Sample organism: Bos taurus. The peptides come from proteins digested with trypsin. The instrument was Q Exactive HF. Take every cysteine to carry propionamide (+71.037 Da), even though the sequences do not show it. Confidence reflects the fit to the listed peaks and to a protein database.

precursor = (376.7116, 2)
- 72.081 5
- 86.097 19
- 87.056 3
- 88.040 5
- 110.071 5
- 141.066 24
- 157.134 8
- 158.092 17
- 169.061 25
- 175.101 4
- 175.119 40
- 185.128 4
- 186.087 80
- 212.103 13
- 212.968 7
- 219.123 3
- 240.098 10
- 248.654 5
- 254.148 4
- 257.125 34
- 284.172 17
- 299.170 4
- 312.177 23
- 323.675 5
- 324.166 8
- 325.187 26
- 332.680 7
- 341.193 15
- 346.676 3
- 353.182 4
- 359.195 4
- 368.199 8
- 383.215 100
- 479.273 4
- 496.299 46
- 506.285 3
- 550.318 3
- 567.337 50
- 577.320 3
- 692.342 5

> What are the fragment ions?
86.097 immonium L/I; 87.056 immonium N; 110.071 immonium H; 157.134 int AL-CO; 158.092 a(2); 169.061 b(2)-NH3; 175.119 y(1); 185.128 int AL; 186.087 b(2); 240.098 b(3)-NH3; 248.654 y(4) 2+; 257.125 b(3); 284.172 y(5) 2+; 299.170 int NAL; 312.177 y(2); 332.680 y(6)-NH3 2+; 341.193 y(6) 2+; 353.182 b(4)-NH3; 368.199 precursor-NH3 2+; 383.215 y(3); 479.273 y(4)-NH3; 496.299 y(4); 567.337 y(5)

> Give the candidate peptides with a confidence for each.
{"ANALAHR": "confident"}